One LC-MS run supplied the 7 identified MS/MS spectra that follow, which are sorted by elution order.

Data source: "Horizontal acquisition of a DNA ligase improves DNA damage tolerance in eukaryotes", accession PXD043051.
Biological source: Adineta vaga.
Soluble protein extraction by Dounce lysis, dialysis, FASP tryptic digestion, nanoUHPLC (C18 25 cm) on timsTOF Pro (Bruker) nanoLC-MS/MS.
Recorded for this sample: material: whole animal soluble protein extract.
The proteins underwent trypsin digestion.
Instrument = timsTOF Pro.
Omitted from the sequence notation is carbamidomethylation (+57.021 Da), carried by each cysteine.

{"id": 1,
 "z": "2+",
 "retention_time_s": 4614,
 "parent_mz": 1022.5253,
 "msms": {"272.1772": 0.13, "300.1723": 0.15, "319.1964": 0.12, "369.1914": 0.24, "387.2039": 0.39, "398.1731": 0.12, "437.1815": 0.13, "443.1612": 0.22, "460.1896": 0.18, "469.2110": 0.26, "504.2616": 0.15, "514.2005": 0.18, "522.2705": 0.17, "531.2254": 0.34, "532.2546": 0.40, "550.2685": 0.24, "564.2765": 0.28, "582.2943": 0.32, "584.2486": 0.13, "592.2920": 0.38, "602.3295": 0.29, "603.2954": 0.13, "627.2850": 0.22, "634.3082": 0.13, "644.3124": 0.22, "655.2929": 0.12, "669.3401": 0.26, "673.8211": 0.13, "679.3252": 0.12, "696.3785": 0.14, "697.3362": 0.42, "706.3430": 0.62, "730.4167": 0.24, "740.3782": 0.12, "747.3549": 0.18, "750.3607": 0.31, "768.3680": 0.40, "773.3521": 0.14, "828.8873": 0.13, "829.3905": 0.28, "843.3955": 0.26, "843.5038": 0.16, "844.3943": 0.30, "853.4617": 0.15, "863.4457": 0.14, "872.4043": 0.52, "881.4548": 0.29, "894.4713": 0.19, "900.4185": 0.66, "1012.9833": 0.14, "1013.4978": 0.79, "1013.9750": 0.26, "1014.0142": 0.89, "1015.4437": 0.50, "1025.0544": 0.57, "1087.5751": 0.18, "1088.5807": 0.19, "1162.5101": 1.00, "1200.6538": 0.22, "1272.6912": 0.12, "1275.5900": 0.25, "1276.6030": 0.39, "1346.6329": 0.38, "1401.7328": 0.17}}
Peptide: QEMAAIEALEDIKELNAR, almost certain, 99%
Peak identities:
602.3295 y5
730.4167 y6
843.5038 y7
1087.5751 y9
1200.6538 y10
460.1896 b4
531.2254 b5
644.3124 b6
773.3521 b7
844.3943 b8
443.1612 b4-NH3
514.2005 b5-NH3
627.2850 b6-NH3
1013.4978 prec-H2O²⁺
1014.0142 prec-NH3²⁺
1088.5807 y9 iso1

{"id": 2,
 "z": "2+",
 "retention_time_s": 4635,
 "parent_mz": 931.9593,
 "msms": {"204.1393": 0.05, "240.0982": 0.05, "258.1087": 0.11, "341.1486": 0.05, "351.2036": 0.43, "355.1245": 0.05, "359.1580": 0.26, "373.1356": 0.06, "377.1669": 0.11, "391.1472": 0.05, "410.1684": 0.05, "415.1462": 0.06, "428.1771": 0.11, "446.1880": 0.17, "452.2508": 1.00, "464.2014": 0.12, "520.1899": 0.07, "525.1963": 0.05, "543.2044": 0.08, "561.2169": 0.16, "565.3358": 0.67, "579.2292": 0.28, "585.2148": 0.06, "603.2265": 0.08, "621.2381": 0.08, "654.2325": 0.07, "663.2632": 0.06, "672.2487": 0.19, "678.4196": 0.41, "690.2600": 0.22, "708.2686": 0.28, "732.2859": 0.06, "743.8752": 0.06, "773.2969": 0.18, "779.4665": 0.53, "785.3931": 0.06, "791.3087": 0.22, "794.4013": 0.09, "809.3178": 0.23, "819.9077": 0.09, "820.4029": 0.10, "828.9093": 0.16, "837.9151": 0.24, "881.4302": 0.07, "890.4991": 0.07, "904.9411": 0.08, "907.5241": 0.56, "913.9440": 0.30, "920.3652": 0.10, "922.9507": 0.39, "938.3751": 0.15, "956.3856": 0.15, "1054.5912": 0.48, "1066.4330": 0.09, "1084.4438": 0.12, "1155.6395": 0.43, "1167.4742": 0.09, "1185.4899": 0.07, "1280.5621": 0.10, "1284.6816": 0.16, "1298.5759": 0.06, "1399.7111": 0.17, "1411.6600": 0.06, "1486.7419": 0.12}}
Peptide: TSSTSDETFQIMLAFGK, highly likely, 90%
Peak identities:
204.1393 y2
351.2036 y3
779.4665 y7
907.5241 y8
1054.5912 y9
1155.6395 y10
1284.6816 y11
1399.7111 y12
1486.7419 y13
743.8752 y13²⁺
794.4013 y14²⁺
837.9151 y15²⁺
881.4302 y16²⁺
377.1669 b4
464.2014 b5
579.2292 b6
708.2686 b7
809.3178 b8
956.3856 b9
1084.4438 b10
890.4991 y8-NH3
785.3931 y14-H2O²⁺
828.9093 y15-H2O²⁺
258.1087 b3-H2O
359.1580 b4-H2O
446.1880 b5-H2O
561.2169 b6-H2O
690.2600 b7-H2O
791.3087 b8-H2O
938.3751 b9-H2O
1066.4330 b10-H2O
922.9507 prec-H2O²⁺
391.1472 internal STSD

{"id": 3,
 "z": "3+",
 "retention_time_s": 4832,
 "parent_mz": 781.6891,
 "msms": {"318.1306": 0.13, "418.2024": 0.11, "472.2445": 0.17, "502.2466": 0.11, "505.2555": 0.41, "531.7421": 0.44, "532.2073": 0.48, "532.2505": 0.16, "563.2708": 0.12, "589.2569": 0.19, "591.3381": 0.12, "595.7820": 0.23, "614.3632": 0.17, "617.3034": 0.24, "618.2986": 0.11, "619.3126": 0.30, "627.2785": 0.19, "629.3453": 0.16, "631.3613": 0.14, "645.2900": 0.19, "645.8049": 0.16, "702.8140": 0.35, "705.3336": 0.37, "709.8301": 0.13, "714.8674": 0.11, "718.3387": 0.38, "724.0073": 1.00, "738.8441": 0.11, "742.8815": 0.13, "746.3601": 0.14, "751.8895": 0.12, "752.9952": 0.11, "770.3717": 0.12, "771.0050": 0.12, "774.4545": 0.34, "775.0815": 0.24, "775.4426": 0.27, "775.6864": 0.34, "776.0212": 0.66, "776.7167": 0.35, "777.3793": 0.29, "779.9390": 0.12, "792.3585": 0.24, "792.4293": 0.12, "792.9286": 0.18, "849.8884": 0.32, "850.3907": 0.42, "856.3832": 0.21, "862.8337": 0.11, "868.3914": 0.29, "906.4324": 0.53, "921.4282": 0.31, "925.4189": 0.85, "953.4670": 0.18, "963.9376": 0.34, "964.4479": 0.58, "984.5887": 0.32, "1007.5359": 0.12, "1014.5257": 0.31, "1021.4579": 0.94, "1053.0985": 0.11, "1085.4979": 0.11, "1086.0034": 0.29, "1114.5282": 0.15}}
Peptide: [+42.0106]-MKDDLFFNLDHGYAEGLCR, almost certain, 99%
Peak identities:
505.2555 y4
705.3336 y6
868.3914 y7
925.4189 y8
531.7421 y9²⁺
589.2569 y10²⁺
645.8049 y11²⁺
702.8140 y12²⁺
849.8884 y14²⁺
906.4324 y15²⁺
963.9376 y16²⁺
1021.4579 y17²⁺
1085.4979 y18²⁺
724.0073 y18³⁺
532.2073 b4
645.2900 b5
792.3585 b6
709.8301 b11²⁺
850.3907 y7-H2O
627.2785 b5-H2O
775.6864 prec-H2O³⁺
776.0212 prec-NH3³⁺
964.4479 y16²⁺ iso1
1086.0034 y18²⁺ iso1

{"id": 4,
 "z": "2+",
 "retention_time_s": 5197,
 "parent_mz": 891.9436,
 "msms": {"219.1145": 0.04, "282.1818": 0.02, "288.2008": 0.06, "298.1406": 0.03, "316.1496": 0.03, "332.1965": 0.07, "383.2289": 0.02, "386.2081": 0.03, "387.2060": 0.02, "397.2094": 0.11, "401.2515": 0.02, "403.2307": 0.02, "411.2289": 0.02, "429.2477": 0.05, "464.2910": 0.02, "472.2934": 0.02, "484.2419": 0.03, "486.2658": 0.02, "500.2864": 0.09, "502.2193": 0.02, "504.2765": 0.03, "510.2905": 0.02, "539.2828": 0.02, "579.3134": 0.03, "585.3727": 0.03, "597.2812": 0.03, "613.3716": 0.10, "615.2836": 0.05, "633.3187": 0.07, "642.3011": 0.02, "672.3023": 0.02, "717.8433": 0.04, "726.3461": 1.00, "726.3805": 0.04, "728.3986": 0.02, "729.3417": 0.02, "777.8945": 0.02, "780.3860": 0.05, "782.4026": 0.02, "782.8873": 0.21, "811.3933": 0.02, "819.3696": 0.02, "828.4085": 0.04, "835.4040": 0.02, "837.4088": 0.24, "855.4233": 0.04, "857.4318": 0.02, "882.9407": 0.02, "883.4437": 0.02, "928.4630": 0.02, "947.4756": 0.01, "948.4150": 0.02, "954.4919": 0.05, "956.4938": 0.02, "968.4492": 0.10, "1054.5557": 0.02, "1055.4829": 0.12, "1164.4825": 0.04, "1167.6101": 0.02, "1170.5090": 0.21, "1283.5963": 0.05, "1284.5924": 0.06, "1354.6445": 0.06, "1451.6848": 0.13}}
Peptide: AFIPAIDSMGFETDLR, almost certain, 99%
Peak identities:
288.2008 y2
403.2307 y3
504.2765 y4
633.3187 y5
780.3860 y6
837.4088 y7
968.4492 y8
1055.4829 y9
1170.5090 y10
1283.5963 y11
642.3011 y11²⁺
1451.6848 y13
726.3461 y13²⁺
782.8873 y14²⁺
219.1145 b2
332.1965 b3
429.2477 b4
500.2864 b5
613.3716 b6
728.3986 b7
386.2081 y3-NH3
486.2658 y4-H2O
928.4630 b9-H2O
401.2515 a4
472.2934 a5
585.3727 a6
882.9407 prec-H2O²⁺
282.1818 internal IPA
298.1406 internal IDS-H2O
316.1496 internal IDS
397.2094 internal PAID
484.2419 internal PAIDS
615.2836 internal PAIDSM
883.4437 prec-H2O²⁺ iso1
1284.5924 y11 iso1

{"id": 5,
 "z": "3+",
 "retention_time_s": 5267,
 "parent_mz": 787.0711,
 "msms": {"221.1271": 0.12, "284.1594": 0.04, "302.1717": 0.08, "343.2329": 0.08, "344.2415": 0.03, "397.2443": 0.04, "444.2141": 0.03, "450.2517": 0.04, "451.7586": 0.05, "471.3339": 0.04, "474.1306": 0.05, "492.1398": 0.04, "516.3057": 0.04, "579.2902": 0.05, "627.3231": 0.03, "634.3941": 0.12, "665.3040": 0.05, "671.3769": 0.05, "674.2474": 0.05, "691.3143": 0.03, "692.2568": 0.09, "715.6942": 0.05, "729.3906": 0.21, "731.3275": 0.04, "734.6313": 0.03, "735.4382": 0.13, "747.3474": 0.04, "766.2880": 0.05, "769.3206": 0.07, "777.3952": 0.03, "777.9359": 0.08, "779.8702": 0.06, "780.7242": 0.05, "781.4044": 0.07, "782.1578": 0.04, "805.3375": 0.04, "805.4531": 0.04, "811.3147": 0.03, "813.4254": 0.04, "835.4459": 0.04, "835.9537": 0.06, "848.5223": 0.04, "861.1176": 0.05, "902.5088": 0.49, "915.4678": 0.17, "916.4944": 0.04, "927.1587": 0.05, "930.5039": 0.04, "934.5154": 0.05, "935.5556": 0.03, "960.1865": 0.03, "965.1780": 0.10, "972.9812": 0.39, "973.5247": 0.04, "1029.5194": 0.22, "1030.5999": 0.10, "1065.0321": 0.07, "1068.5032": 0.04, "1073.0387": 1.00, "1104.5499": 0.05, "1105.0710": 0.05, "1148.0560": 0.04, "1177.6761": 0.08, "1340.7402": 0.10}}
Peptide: TISLDCDTIYFQPILEKFR, almost certain, 99%
Peak identities:
1030.5999 y8
1177.6761 y9
1340.7402 y10
777.9359 y12²⁺
835.4459 y13²⁺
915.4678 y14²⁺
972.9812 y15²⁺
1029.5194 y16²⁺
1073.0387 y17²⁺
715.6942 y17³⁺
302.1717 b3
805.3375 b7
284.1594 b3-H2O
397.2443 b4-H2O
781.4044 prec-NH3³⁺
492.1398 internal DCDT
835.9537 y13²⁺ iso1

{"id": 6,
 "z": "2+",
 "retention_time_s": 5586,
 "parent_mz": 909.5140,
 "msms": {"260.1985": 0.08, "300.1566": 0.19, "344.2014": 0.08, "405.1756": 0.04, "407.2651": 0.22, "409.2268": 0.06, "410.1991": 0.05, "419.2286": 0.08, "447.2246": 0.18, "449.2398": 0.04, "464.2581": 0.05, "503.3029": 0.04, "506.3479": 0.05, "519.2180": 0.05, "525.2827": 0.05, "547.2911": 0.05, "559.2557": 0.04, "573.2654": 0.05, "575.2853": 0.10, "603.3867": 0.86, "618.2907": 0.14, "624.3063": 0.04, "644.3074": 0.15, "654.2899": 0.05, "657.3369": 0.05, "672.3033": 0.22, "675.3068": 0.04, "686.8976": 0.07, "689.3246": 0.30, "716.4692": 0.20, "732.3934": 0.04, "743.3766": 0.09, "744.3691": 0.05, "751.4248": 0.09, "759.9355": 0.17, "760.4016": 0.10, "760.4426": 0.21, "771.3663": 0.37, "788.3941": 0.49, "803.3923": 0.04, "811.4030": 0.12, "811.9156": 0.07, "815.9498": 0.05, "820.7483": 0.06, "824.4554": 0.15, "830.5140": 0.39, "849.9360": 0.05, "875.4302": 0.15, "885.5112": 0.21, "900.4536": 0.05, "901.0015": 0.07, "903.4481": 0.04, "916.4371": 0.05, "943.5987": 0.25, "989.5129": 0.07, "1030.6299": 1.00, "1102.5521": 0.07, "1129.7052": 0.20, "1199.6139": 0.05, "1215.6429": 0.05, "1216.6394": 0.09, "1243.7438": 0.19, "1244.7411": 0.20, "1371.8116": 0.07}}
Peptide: GIEFQNVSLNLPVFLK, almost certain, 99%
Peak identities:
260.1985 y2
407.2651 y3
603.3867 y5
716.4692 y6
830.5140 y7
943.5987 y8
1030.6299 y9
1129.7052 y10
1243.7438 y11
1371.8116 y12
759.9355 y13²⁺
824.4554 y14²⁺
300.1566 b3
447.2246 b4
575.2853 b5
689.3246 b6
788.3941 b7
875.4302 b8
1102.5521 b10
1215.6429 b11
751.4248 y13-NH3²⁺
815.9498 y14-NH3²⁺
672.3033 b6-NH3
771.3663 b7-NH3
419.2286 a4
547.2911 a5
760.4016 a7
901.0015 prec-NH3²⁺
405.1756 internal EFQ
519.2180 internal EFQN
760.4426 y13²⁺ iso1
1244.7411 y11 iso1

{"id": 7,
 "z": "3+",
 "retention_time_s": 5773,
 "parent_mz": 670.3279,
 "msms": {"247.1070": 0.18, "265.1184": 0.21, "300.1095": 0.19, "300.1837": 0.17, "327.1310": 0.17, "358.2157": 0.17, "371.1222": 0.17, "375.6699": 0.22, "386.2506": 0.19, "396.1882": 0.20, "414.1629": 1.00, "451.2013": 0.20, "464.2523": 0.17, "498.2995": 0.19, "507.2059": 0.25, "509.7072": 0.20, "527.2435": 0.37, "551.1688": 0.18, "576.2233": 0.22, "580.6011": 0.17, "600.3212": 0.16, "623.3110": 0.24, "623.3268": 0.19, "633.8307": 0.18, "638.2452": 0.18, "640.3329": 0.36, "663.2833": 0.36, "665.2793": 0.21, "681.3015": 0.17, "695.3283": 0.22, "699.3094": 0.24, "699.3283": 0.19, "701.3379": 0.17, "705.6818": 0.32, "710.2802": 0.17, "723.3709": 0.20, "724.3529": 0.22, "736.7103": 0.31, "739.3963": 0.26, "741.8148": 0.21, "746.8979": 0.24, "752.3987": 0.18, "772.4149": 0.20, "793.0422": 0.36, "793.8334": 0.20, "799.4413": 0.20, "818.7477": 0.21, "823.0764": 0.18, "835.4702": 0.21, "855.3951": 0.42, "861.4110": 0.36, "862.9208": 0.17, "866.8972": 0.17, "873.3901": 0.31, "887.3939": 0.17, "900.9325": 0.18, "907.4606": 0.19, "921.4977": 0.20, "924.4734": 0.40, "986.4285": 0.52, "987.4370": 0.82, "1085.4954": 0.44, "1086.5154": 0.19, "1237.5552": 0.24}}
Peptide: NGIPDSNIIVMMYDDLAK, highly likely, 90%
Peak identities:
724.3529 y6
855.3951 y7
986.4285 y8
1085.4954 y9
862.9208 y15²⁺
924.4734 b9
907.4606 b9-NH3